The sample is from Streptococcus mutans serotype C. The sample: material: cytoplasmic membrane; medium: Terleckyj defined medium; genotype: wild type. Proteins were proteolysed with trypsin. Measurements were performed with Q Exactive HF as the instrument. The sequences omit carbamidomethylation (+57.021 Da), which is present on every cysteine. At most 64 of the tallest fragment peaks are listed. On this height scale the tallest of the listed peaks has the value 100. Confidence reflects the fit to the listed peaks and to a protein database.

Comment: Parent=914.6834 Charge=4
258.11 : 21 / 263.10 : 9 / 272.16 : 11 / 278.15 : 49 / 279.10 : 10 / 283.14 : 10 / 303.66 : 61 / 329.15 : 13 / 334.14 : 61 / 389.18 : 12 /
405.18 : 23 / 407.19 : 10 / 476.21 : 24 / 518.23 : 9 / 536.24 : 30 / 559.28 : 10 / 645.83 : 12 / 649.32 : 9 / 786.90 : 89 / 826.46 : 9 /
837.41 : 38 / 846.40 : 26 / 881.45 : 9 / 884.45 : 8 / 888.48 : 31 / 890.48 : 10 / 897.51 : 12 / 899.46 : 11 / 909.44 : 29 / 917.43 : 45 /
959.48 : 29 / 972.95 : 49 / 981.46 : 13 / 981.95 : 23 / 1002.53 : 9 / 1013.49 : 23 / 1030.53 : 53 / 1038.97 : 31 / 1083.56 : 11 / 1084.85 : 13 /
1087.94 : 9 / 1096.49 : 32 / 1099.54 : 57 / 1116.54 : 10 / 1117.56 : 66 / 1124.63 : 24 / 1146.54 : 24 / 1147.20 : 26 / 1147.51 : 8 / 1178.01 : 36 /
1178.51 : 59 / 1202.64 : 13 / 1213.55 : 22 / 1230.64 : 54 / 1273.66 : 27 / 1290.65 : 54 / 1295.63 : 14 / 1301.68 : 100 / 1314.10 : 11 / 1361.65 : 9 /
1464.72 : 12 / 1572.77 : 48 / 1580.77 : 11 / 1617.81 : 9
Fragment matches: y2 at 278.15, y3 at 407.19, y4 at 536.24, y5 at 649.32, y7 at 909.44, y10 at 1290.65, y10²⁺ at 645.83, y13 at 1572.77, y13²⁺ at 786.90, y14²⁺ at 837.41, y15²⁺ at 917.43, y16²⁺ at 981.46, y17²⁺ at 1038.97, y18²⁺ at 1096.49, y19²⁺ at 1178.01, y20²⁺ at 1213.55, y30³⁺ at 1146.54, b3 at 334.14, b4 at 405.18, b5 at 476.21, b8 at 846.40, b9 at 959.48, b10 at 1030.53, b11 at 1117.56, b11²⁺ at 559.28, b12 at 1230.64, b13 at 1301.68, b14 at 1464.72, y3-H2O at 389.18, y4-H2O at 518.23, y16-NH3²⁺ at 972.95, b10-NH3 at 1013.49, b11-H2O at 1099.54, a10 at 1002.53, a12 at 1202.64, int DAA at 258.11, int FD at 263.10, int LAS at 272.16, int YD at 279.10, int PAN at 283.14, y16²⁺ 13C at 981.95, y19²⁺ 13C at 1178.51
Peptide: AFDAAVDRLASLAYDDQCTPANPRQPYIEEMK
Confidence: confident
Close rivals: none in contention
Mods: only the fixed ones
Calculated monoisotopic mass: 3654.7083 Da
Explained intensity: 80%
Backbone bonds with an ion: 22 of 31
Source protein: Aldehyde-alcohol dehydrogenase (adhE, A0AAX1K2M4)
Residues: 851-882
Measured neutral mass: 3654.704 Da
Order taken from the database: A1-F2, V6-R8, P20-N22, P23-Q25, P26-Y27, M31-K32